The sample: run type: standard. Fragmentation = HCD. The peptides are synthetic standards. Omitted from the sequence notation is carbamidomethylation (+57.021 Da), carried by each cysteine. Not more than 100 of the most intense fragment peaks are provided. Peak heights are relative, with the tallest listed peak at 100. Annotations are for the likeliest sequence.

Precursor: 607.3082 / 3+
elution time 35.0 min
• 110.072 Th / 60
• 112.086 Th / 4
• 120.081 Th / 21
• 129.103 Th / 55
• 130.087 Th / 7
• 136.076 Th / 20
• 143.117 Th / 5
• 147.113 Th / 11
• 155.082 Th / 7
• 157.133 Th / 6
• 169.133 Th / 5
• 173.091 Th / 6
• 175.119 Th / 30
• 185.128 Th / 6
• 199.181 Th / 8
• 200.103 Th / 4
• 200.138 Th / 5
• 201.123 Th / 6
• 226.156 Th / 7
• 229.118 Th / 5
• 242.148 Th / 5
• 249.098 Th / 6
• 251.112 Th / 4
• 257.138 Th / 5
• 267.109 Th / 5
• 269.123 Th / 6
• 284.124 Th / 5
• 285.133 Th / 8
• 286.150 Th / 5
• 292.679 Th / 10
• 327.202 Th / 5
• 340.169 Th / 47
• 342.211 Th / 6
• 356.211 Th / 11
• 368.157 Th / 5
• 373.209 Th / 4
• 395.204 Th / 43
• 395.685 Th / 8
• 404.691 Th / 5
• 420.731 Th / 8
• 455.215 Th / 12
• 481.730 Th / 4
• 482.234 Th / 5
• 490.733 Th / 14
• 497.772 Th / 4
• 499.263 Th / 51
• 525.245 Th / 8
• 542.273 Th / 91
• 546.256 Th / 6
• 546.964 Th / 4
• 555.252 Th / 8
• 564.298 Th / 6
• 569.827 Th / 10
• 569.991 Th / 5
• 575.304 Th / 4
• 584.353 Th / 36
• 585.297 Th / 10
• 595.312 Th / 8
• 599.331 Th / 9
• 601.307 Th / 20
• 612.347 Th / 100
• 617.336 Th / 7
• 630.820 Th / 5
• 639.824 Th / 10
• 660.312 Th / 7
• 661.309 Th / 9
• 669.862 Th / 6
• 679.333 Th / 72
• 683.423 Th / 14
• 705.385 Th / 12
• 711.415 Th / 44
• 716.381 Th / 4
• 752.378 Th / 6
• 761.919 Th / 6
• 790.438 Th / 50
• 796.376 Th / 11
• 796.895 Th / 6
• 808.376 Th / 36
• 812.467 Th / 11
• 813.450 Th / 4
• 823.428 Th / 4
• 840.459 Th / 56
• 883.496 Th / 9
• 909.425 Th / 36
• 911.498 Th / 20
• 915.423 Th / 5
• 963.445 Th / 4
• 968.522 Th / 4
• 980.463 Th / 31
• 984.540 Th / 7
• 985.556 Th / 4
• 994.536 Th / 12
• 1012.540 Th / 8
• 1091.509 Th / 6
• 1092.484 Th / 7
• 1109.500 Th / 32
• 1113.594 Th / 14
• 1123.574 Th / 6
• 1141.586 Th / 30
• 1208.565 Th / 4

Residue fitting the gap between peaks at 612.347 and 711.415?
The residue matching the gap of 99.068 is valine (V), residue mass 99.068.

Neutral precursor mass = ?
Computed: 1818.903 Da. Method: (m/z − 1.00728) × 3.

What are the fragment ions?
y1 = 175.119, y3 = 395.204, y4 = 542.273, y5 = 679.333, y5++ = 340.169, y6 = 808.376, y6++ = 404.691, y7 = 909.425, y7++ = 455.215, y8 = 980.463, y8++ = 490.733, y9 = 1109.500, y9++ = 555.252, y10 = 1208.565, y14+++ = 564.298, b2 = 286.150, b4 = 499.263, b5 = 612.347, b6 = 711.415, b6++ = 356.211, b7 = 840.459, b7++ = 420.731, b8 = 911.498, b9 = 1012.540, b10 = 1141.586, b11++ = 639.824, y4-NH3 = 525.245, y6-H2O++ = 395.685, y8-H2O++ = 481.730, y9-NH3 = 1092.484, b2-NH3 = 269.123, b4-NH3 = 482.234, b7-NH3 = 823.428, b9-H2O = 994.536, b9-H2O++ = 497.772, b10-H2O = 1123.574, b11-H2O++ = 630.820, a5 = 584.353, a6 = 683.423, a7 = 812.467, a8 = 883.496, a10 = 1113.594, p-H2O+++ = 601.307, int(AT-H2O) = 155.082, int(AT) = 173.091, int(VE-CO) = 201.123, int(VE) = 229.118, int(EH-H2O) = 249.098, int(HF-CO) = 257.138, int(EH) = 267.109, int(HF) = 285.133, int(VNI) = 327.202, int(TEH) = 368.157, immonium H = 110.072, immonium R-NH3 = 112.086, immonium F = 120.081, immonium Y = 136.076

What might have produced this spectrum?
ERVNIVEATEHFGYR (99%)